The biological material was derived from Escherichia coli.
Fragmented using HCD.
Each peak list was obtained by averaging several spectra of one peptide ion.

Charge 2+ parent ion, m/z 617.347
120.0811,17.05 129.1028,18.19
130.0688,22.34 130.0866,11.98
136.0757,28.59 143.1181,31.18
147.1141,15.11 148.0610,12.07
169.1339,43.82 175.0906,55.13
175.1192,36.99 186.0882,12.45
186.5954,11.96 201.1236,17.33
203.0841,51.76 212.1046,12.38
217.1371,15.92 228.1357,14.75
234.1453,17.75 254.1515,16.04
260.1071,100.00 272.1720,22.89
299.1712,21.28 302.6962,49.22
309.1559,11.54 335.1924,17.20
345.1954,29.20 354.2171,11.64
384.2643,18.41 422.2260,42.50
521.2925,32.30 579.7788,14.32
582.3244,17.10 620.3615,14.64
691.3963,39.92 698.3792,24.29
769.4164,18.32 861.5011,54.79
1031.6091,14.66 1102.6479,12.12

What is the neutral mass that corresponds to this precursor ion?
The neutral mass is 1232.679 Da, from (m/z − 1.00728) × 2.

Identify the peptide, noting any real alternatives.
MAGLGIAVVSTSK
Est. probability: 0.99
Could also be: none close

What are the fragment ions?
129.10 y1-H2O, 130.09 y1-NH3, 147.11 y1, 175.09 a2, 203.08 b2, 228.14 internal-GLG, 234.15 y2, 260.11 b3, 299.17 internal-AGLG, 335.19 y3, 422.23 y4, 521.29 y5, 620.36 y6, 691.40 y7, 861.50 y9, 1031.61 y11, 1102.65 y12

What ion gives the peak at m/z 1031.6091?
The ion y11 accounts for m/z 1031.6091: the last 11 residues (GLGIAVVSTSK), charge 1+.